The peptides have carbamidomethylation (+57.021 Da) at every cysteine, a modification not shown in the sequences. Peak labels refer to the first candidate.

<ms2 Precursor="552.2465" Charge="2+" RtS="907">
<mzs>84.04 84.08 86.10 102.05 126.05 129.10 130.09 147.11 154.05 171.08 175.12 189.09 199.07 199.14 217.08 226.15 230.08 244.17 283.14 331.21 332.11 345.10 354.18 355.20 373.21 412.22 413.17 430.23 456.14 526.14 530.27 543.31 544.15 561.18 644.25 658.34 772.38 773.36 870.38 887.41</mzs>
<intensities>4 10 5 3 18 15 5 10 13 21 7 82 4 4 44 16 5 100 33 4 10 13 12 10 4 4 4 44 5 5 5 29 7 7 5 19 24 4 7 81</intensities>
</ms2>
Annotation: E-H2O immonium = 84.04, K-NH3 immonium = 84.08, L/I immonium = 86.10, E immonium = 102.05, y1-H2O = 129.10, y1-NH3 = 130.09, y1 = 147.11, a2 = 189.09, b2-H2O = 199.07, b2 = 217.08, y2-H2O = 226.15, internal-DN = 230.08, y2 = 244.17, b3 = 332.11, internal-DND = 345.10, y3-H2O = 355.20, y3 = 373.21, y4-H2O = 412.22, y4 = 430.23, y5 = 543.31, b5-NH3 = 544.15, b5 = 561.18, y6 = 658.34, y7 = 772.38, y8-NH3 = 870.38, y8 = 887.41
Best candidate: SEDNDIGEPK
Confidence: 99%
Chemical formula: C44H70N12O21
Matched intensity: 80%
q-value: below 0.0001
Organism: Pisum sativum

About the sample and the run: The analysed material came from Lathyrus oleraceus. The sample: material: chloroplast membrane fraction; extract: sucrose gradient membrane fraction, in-gel tryptic digest. The proteins underwent trypsin digestion. For these measurements the instrument was Orbitrap Eclipse.